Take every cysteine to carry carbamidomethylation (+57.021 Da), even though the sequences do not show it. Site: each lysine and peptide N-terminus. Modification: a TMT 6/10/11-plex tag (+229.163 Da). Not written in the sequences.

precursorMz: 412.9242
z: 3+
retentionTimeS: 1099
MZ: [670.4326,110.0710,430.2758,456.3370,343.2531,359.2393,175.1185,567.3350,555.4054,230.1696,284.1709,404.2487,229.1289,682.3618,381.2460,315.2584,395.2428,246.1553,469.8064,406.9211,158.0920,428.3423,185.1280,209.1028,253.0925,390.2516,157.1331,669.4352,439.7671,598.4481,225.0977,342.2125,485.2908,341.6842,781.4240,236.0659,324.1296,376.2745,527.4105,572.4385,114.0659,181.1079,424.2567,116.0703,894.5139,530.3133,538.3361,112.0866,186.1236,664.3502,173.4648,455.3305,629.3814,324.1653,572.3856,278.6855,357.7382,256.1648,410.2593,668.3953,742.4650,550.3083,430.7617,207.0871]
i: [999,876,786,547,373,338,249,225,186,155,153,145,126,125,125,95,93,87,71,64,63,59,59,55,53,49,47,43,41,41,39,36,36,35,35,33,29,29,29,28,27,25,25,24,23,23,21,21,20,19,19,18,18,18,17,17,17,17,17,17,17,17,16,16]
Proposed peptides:
1. LLVDHALAR | confident
Mods: only the fixed ones
Formula: C53[13C]4H98N15[15N]O14
Calculated monoisotopic mass: 1235.7553 Da
Backbone bonds with an ion: 8 of 8
Fragment annotation:
| m/z | ion |
|---|---|
| 110.07 | imm. H |
| 112.09 | imm. R-NH3 |
| 157.13 | int AL-CO |
| 158.09 | y1-NH3+ |
| 175.12 | y1+ |
| 181.11 | int HA-CO |
| 185.13 | int AL |
| 209.10 | int HA |
| 225.10 | int DH-CO |
| 229.13 | y2-NH3+ |
| 230.17 | whole tag |
| 246.16 | y2+ |
| 253.09 | int DH |
| 256.16 | int ALA |
| 284.17 | y5++ |
| 315.26 | a1+ |
| 324.13 | int DHA |
| 341.68 | y6++ |
| 342.21 | y3-NH3+ |
| 343.25 | b1+ |
| 359.24 | y3+ |
| 395.24 | b5-H2O++ |
| 404.25 | b5++ |
| 406.92 | precursor-H2O+++ |
| 428.34 | a2+ |
| 430.28 | y4+ |
| 430.76 | b6-H2O++ |
| 439.77 | b6++ |
| 456.34 | b2+ |
| 527.41 | a3+ |
| 550.31 | y5-NH3+ |
| 555.41 | b3+ |
| 567.34 | y5+ |
| 664.35 | y6-H2O+ |
| 670.43 | b4+ |
| 682.36 | y6+ |
| 781.42 | y7+ |
| 894.51 | y8+ |

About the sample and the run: The sample analysed here came from Thermochaetoides thermophila. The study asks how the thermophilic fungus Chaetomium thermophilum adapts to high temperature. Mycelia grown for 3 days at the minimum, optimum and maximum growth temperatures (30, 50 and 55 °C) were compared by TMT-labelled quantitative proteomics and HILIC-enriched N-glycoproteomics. The sample: strain: CGMCC 3.17990; material: mycelium; medium: CCM medium; time: 3 days growth; temperature: 30, 50 and 55 °C mixed in one TMT set; fraction: 17. Protease: trypsin. Acquisition: HCD on Q Exactive Plus.